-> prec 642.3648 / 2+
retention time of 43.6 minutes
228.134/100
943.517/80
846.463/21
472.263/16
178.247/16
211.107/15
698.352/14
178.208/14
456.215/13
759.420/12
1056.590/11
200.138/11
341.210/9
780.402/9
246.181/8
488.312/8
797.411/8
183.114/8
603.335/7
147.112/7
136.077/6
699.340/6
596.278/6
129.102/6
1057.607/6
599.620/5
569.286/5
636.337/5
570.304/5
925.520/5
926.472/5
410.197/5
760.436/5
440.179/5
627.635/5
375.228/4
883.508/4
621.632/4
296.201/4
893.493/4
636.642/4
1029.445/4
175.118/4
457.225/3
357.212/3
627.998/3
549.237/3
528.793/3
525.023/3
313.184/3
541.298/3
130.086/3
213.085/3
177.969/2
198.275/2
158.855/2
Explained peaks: y1 at 147.112, y2 at 246.181, y3 at 375.228, y4 at 488.312, y5 at 603.335, y7 at 759.420, y8 at 846.463, y9 at 943.517, y9++ at 472.263, y10 at 1056.590, y10++ at 528.793, b2 at 228.134, y1-H2O at 129.102, y1-NH3 at 130.086, y3-H2O at 357.212, y9-NH3 at 926.472, b2-NH3 at 211.107, a2 at 200.138
Match: LNLPSGVDIEVK
Conf.: almost certain, 99%
Theoretical neutral mass: 1282.7133 Da | Explained intensity: 60% | Bond coverage: 9 of 11 | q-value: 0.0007 | Order not fixed by the main ion series: L1-N2, G6-V7

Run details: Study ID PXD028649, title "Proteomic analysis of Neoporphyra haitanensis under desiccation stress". The sample material stems from Pyropia haitanensis. Freeze-dried thalli lysed in SDT buffer, acetone-precipitated, trypsin-digested, desalted; peptides fractionated and analysed by nano-LC (Easy-nLC 1200, PepMap C18) MS/MS on an Orbitrap Fusion Lumos; label-free quantification. The sample: material: thalli; treatment: desiccation to 5% relative water content. Proteolytic enzyme: trypsin. Tandem mass spectra were obtained on Orbitrap Fusion Lumos by means of HCD fragmentation.